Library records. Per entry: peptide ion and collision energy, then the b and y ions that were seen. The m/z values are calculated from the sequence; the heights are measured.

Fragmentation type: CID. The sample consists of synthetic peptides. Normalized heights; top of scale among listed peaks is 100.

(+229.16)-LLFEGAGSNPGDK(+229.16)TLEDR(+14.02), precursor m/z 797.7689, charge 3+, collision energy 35
1102.086 -> I=100 <b17 2+>
1118.604 -> I=99 <b9>
1119.621 -> I=86 <y7>
766.399 -> I=72 <y12 2+>
1044.573 -> I=39 <b16 2+>
637.351 -> I=34 <y9 2+>
968.484 -> I=32 <y16 2+>
830.429 -> I=31 <y14 2+>
732.449 -> I=26 <b4>
789.471 -> I=26 <b5>
1025.026 -> I=22 <y17 2+>
1387.738 -> I=21 <y10>
456.338 -> I=15 <b2>
1004.594 -> I=14 <y6>
603.407 -> I=12 <b3>
860.508 -> I=11 <b6>
923.509 -> I=11 <b14 2+>
343.254 -> I=10 <b1>
304.162 -> I=9 <y2>
894.950 -> I=9 <y15 2+>
917.529 -> I=7 <b7>
980.051 -> I=7 <b15 2+>
560.314 -> I=6 <y7 2+>
647.336 -> I=6 <y5>
737.889 -> I=5 <y11 2+>
872.985 -> I=5 <b13 2+>
1273.695 -> I=5 <y9>
546.288 -> I=4 <y4>
588.825 -> I=3 <y8 2+>
433.204 -> I=2 <y3>
1176.642 -> I=2 <y8>
1272.679 -> I=1 <b11>
1531.791 -> I=1 <y12>

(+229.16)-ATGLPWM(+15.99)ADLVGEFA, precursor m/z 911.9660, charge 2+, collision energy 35
572.361 -> I=100 <b4>
1251.571 -> I=55 <y11>
1400.745 -> I=55 <b11>
1301.676 -> I=27 <b10>
1188.592 -> I=18 <b9>
1002.528 -> I=16 <b7>
855.493 -> I=14 <b6>
1073.565 -> I=14 <b8>
423.187 -> I=11 <y4>
459.276 -> I=9 <b3>
522.256 -> I=7 <y5>
968.439 -> I=7 <y9>
402.255 -> I=5 <b2>
750.367 -> I=5 <y7>
821.404 -> I=5 <y8>
1457.766 -> I=5 <b12>
1586.809 -> I=5 <b13>
301.207 -> I=2 <b1>
635.340 -> I=2 <y6>
1421.677 -> I=2 <y13>
1522.725 -> I=2 <y14>

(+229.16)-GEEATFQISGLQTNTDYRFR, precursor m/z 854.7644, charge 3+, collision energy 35
321.180 -> I=100 <y4 2+>
992.489 -> I=72 <b7>
1194.587 -> I=51 <b19 2+>
717.362 -> I=43 <b5>
641.352 -> I=39 <y4>
1009.508 -> I=35 <y17 2+>
545.277 -> I=29 <b3>
616.314 -> I=28 <b4>
1105.573 -> I=22 <b8>
729.360 -> I=21 <y12 2+>
1921.934 -> I=21 <b16>
1121.053 -> I=19 <b18 2+>
864.430 -> I=15 <b6>
1074.029 -> I=14 <y18 2+>
923.466 -> I=12 <y15 2+>
416.234 -> I=11 <b2>
1192.605 -> I=11 <b9>
1249.626 -> I=11 <b10>
657.333 -> I=10 <y10 2+>
756.379 -> I=10 <y5>
785.902 -> I=10 <y13 2+>
973.990 -> I=10 <y16 2+>
322.187 -> I=8 <y2>
1362.710 -> I=8 <b11>
378.693 -> I=7 <y5 2+>
685.844 -> I=7 <y11 2+>
478.288 -> I=6 <y3>
536.762 -> I=6 <y8 2+>
1072.517 -> I=6 <y8>
287.192 -> I=4 <b1>
486.238 -> I=4 <y7 2+>
971.469 -> I=4 <y7>
1490.769 -> I=4 <b12>
600.791 -> I=3 <y9 2+>
1138.551 -> I=3 <y19 2+>
1370.681 -> I=3 <y11>
1200.576 -> I=1 <y9>
1457.713 -> I=1 <y12>
1705.859 -> I=1 <b14>

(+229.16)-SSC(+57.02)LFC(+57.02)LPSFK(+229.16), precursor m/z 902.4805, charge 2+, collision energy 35
707.429 -> I=100 <y4>
1097.532 -> I=47 <b7>
984.448 -> I=45 <b6>
824.417 -> I=28 <b5>
980.544 -> I=22 <y6>
1127.612 -> I=22 <y7>
820.513 -> I=20 <y5>
677.349 -> I=18 <b4>
376.276 -> I=16 <y1>
564.265 -> I=13 <b3>
523.344 -> I=10 <y2>
700.867 -> I=7 <y9 2+>
1240.696 -> I=7 <y8>
610.376 -> I=6 <y3>
1400.727 -> I=6 <y9>
1281.617 -> I=5 <b9>
1428.685 -> I=5 <b10>
1487.759 -> I=4 <y10>
404.234 -> I=3 <b2>
317.202 -> I=2 <b1>
620.852 -> I=2 <y8 2+>
1194.585 -> I=2 <b8>
744.383 -> I=1 <y10 2+>

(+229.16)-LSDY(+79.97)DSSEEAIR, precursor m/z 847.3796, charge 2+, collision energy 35
791.389 -> I=100 <y7>
903.370 -> I=78 <b5>
545.313 -> I=52 <b3>
1149.446 -> I=46 <y9>
1351.505 -> I=28 <y11>
488.283 -> I=23 <y4>
1335.519 -> I=19 <b9>
343.254 -> I=18 <b1>
1519.640 -> I=16 <b11>
359.240 -> I=14 <y3>
1206.476 -> I=12 <b8>
1406.556 -> I=10 <b10>
704.357 -> I=9 <y6>
430.286 -> I=8 <b2>
990.402 -> I=8 <b6>
1264.473 -> I=7 <y10>
617.325 -> I=5 <y5>
788.343 -> I=5 <b4>
906.416 -> I=5 <y8>
1077.434 -> I=3 <b7>
288.203 -> I=2 <y2>

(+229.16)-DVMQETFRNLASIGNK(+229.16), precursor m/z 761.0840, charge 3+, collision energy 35
725.422 -> I=100 <y11 2+>
547.340 -> I=80 <y3>
969.027 -> I=80 <y15 2+>
832.407 -> I=60 <b5>
747.456 -> I=50 <y5>
919.493 -> I=50 <y14 2+>
618.816 -> I=40 <b8 2+>
811.414 -> I=40 <b12 2+>
818.493 -> I=40 <y6>
345.197 -> I=30 <b1>
376.276 -> I=30 <y1>
575.306 -> I=30 <b3>
703.365 -> I=30 <b4>
732.379 -> I=30 <b10 2+>
1045.620 -> I=30 <y8>
444.266 -> I=20 <b2>
490.319 -> I=20 <y2>
660.424 -> I=20 <y4>
675.837 -> I=20 <b9 2+>
767.898 -> I=20 <b11 2+>
896.467 -> I=20 <b14 2+>
931.577 -> I=20 <y7>
933.455 -> I=20 <b6>
674.899 -> I=10 <y10 2+>
789.944 -> I=10 <y12 2+>
853.973 -> I=10 <y13 2+>
953.488 -> I=10 <b15 2+>

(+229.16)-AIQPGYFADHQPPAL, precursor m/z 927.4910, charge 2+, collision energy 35
1457.737 -> I=100 <b11>
729.372 -> I=89 <b11 2+>
397.245 -> I=68 <y4>
861.944 -> I=35 <b14 2+>
1192.620 -> I=30 <b9>
1329.679 -> I=22 <b10>
542.350 -> I=17 <b3>
720.849 -> I=16 <y13 2+>
777.899 -> I=15 <b12 2+>
665.343 -> I=14 <b10 2+>
1312.632 -> I=14 <y12>
300.192 -> I=7 <y3>
662.362 -> I=7 <y6>
1077.593 -> I=7 <b8>
848.426 -> I=6 <y8>
859.488 -> I=6 <b6>
414.291 -> I=5 <b2>
696.424 -> I=5 <b5>
1006.556 -> I=5 <b7>
301.207 -> I=4 <b1>
826.425 -> I=4 <b13 2+>
1440.691 -> I=4 <y13>
777.389 -> I=2 <y7>
995.495 -> I=2 <y9>
525.303 -> I=1 <y5>
639.403 -> I=1 <b4>
656.820 -> I=1 <y12 2+>
1553.775 -> I=1 <y14>
1554.790 -> I=1 <b12>

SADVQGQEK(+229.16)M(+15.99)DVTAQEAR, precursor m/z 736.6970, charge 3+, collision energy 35
854.430 -> I=100 <y13 2+>
918.460 -> I=90 <y14 2+>
675.342 -> I=64 <y6>
697.369 -> I=54 <y10 2+>
761.890 -> I=44 <y11 2+>
767.374 -> I=36 <b12 2+>
574.294 -> I=26 <y5>
503.257 -> I=23 <y4>
774.410 -> I=23 <y7>
586.809 -> I=21 <b9 2+>
660.327 -> I=21 <b10 2+>
981.967 -> I=21 <b16 2+>
1036.473 -> I=21 <y9>
717.840 -> I=18 <b11 2+>
817.898 -> I=18 <b13 2+>
889.437 -> I=18 <y8>
1025.507 -> I=18 <y16 2+>
274.103 -> I=15 <b3>
501.230 -> I=15 <b5>
853.417 -> I=15 <b14 2+>
967.994 -> I=15 <y15 2+>
373.172 -> I=13 <b4>
686.310 -> I=13 <b7>
825.920 -> I=13 <y12 2+>
917.446 -> I=13 <b15 2+>
815.353 -> I=10 <b8>
1017.486 -> I=10 <b17 2+>
246.156 -> I=8 <y2>
558.252 -> I=8 <b6>
375.199 -> I=5 <y3>

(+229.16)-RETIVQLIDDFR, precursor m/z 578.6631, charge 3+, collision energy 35
706.901 -> I=100 <b10 2+>
322.187 -> I=56 <y2>
649.388 -> I=9 <b9 2+>
478.790 -> I=8 <b6 2+>
535.332 -> I=8 <b7 2+>
437.214 -> I=5 <y3>
591.874 -> I=4 <b8 2+>
665.325 -> I=3 <y5>
414.761 -> I=2 <b5 2+>
552.241 -> I=2 <y4>
778.409 -> I=2 <y6>
175.119 -> I=1 <y1>
780.435 -> I=1 <b11 2+>
828.514 -> I=1 <b5>